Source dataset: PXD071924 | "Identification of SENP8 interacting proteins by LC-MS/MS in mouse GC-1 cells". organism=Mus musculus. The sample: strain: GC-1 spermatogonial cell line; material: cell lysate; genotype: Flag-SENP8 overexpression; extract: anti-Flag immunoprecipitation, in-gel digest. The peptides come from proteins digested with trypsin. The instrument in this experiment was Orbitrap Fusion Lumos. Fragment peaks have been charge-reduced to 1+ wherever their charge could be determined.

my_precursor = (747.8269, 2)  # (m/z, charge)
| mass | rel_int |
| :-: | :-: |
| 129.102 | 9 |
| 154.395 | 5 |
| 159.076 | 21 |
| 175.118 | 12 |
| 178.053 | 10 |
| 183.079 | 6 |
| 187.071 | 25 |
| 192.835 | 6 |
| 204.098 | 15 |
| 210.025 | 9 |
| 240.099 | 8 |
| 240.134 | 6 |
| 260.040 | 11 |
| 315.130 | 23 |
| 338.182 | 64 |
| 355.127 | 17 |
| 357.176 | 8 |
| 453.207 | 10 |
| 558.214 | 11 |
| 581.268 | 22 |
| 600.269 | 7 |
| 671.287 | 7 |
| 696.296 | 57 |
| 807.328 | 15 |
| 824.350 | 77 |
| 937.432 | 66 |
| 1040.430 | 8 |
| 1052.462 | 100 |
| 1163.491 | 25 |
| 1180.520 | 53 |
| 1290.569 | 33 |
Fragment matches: a2 at 159.076, y1 at 175.118, b2 at 187.071, b3 at 315.130, y2 at 338.182, internal-QDL at 357.176, y3 at 453.207, b5 at 558.214, y4 at 581.268, y5 at 696.296, y6-NH3 at 807.328, y6 at 824.350, y7 at 937.432, y8 at 1052.462, y9-NH3 at 1163.491, y9 at 1180.520, y10-H2O at 1290.569
Sequence: DAQQDLQDQDYR
Est. probability: 99%
PTMs: none | Elemental formula: C60H91N19O26 | Precursor error: +0.7 ppm | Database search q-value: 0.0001 | Neutral mass: 1493.639 Da | Order not shown by the fragments: D1-A2